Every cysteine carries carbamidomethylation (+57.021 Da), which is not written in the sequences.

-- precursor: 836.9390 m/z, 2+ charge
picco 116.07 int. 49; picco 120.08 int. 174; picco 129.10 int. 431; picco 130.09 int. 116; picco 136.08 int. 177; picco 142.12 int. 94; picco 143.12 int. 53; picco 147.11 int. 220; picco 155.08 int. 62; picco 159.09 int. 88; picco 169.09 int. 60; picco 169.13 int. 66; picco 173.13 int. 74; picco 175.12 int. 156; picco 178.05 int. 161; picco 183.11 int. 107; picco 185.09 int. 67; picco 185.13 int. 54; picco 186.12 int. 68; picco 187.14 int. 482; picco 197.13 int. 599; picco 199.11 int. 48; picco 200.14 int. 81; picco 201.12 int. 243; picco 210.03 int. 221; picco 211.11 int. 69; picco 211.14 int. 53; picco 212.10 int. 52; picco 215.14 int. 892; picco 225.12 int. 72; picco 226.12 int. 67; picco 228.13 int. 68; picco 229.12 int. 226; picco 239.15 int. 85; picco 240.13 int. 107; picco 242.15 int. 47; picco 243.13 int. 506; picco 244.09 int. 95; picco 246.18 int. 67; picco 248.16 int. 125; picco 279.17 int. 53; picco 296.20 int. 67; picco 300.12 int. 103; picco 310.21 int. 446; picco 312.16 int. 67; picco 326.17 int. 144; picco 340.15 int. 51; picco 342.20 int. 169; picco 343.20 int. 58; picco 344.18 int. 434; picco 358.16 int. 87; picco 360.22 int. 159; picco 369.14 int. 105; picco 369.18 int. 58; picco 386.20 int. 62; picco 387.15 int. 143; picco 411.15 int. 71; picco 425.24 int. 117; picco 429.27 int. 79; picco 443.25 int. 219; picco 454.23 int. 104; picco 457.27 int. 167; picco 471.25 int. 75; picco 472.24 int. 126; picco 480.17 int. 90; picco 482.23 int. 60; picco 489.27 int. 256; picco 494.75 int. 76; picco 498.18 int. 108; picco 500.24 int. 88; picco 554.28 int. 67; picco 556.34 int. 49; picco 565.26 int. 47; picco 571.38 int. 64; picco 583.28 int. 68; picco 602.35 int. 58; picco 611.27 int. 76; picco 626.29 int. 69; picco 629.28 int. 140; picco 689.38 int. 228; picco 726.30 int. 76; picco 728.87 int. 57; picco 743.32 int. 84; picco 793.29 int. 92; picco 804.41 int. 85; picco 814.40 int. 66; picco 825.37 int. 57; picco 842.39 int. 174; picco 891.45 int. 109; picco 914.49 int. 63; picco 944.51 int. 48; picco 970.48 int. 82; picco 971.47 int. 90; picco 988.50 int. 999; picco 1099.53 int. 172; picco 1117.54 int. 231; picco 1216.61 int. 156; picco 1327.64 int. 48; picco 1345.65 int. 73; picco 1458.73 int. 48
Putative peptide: ITLEVEPSDSIENVK, probability 0.50; alternatively ITLEVEPSDSLENVK, probability 0.50
Precursor neutral mass: 1671.863 Da
Fragment matches for the first candidate: 988.50 y9; 215.14 b2; 197.13 b2-H2O; 243.13 LE internal; 187.14 a2; 310.21 b3-H2O; 344.18 TLE internal; 129.10 y1-H2O; 489.27 y4; 201.12 SI internal; 1117.54 y10; 689.38 y6; 229.12 EV internal; 147.11 y1; 443.25 TLEV internal; 1099.53 y10-H2O; 342.20 LEV internal; 457.27 b4; 360.22 y3; 1216.61 y11; 326.17 VEP internal; 387.15 PSDS internal; 629.28 PSDSIE internal; 472.24 y4-NH3; 130.09 y1-NH3; 891.45 y8; 183.11 SI-H2O internal; 300.12 PSD internal; 244.09 EN internal; 971.47 y9-NH3; 500.24 PSDSI internal; 358.16 EVE internal; 804.41 y7; 970.48 y9-H2O; 429.27 a4; 494.75 y9^2; 471.25 y4-H2O; 173.13 SI-CO internal; 1345.65 y12; 225.12 LE-H2O internal; 211.11 EV-H2O internal; 246.18 y2; 185.09 PS internal; 602.35 y5; 343.20 y3-NH3; 340.15 EVE-H2O internal; 556.34 b5; 1327.64 y12-H2O; 1458.73 y13

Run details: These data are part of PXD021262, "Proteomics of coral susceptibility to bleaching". Sample conditions: organism: Montipora capitata; material: coral tissue and skeletal matrix. Cleaved with trypsin. Fragmentation was carried out by HCD, with Q Exactive as the instrument.